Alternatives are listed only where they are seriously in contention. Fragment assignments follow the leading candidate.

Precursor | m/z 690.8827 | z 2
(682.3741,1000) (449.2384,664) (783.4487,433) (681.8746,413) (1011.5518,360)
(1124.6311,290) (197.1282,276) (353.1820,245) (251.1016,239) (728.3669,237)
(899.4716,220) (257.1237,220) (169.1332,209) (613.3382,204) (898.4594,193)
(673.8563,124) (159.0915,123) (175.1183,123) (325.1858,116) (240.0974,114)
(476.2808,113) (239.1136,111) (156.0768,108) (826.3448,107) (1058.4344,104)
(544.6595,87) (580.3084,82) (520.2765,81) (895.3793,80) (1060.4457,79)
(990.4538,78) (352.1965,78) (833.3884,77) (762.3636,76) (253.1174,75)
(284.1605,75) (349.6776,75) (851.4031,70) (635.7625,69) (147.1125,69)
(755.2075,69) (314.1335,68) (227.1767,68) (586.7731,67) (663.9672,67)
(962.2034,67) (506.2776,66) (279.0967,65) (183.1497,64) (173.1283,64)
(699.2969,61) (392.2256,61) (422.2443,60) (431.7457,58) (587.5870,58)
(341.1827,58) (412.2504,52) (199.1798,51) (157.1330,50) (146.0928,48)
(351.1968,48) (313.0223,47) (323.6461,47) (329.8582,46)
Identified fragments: y1 = 175.12, y4 = 476.28, y5 = 613.34, y7 = 783.45, y7(2+) = 392.23, y8 = 898.46, y9 = 1011.55, y9(2+) = 506.28, y10 = 1124.63, b2 = 257.12, b2-H2O = 239.11, b2-NH3 = 240.10, b3-H2O = 352.20, b3-NH3 = 353.18, b5-H2O = 580.31, prec-H2O(2+) = 681.87, prec-NH3(2+) = 682.37
Interpretation: QQILDGLHLTSR
Reliability: high, 99%
Molecular formula: C59H101N19O19; Theoretical neutral mass: 1379.7521 Da; Error: -0.9 ppm; Protein's organism: Homo sapiens; Measured neutral mass: 1379.751 Da; Order not fixed by the main ion series: G6-L7, L9-S11

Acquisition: Species: Homo sapiens. Experimental condition: strain: HEK293T; material: virus-like particles; genotype: GAG-eDHFR bait; treatment: methotrexate-linked tamoxifen. Proteins were subjected to digestion with trypsin. Precursor fragmentation: HCD.